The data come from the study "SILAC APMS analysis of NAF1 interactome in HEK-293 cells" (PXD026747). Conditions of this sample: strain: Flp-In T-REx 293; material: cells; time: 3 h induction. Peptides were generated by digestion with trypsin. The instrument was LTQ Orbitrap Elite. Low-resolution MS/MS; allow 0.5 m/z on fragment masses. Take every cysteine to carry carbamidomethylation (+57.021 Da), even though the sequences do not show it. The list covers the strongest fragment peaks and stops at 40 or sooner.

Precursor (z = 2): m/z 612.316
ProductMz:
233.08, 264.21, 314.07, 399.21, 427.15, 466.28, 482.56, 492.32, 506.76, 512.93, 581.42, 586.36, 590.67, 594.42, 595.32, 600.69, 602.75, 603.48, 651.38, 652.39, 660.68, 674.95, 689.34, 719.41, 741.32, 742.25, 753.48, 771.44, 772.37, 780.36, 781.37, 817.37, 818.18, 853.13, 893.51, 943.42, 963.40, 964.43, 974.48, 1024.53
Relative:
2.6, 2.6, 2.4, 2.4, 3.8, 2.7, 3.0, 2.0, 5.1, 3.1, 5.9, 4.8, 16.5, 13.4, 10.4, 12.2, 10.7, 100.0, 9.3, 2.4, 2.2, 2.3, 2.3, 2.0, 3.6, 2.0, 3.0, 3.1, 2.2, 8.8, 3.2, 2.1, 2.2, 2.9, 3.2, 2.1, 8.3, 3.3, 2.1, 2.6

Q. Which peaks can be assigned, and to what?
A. 264.21 (y2); 466.28 (y4); 651.38 (y6); 780.36 (y7); 893.51 (y8); 1024.53 (y9); 512.93 (y9^2); 314.07 (b3-17); 427.15 (b4-17); 741.32 (b7-17); 943.42 (b9-17); 817.37 (a8); 603.48 (parent-18^2); 652.39 (y6 M+1); 742.25 (b7-17 M+1); 781.37 (y7 M+1)

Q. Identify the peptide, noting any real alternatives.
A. {"QAMLENASDIK[+4.0251]": "very strong, 99%"}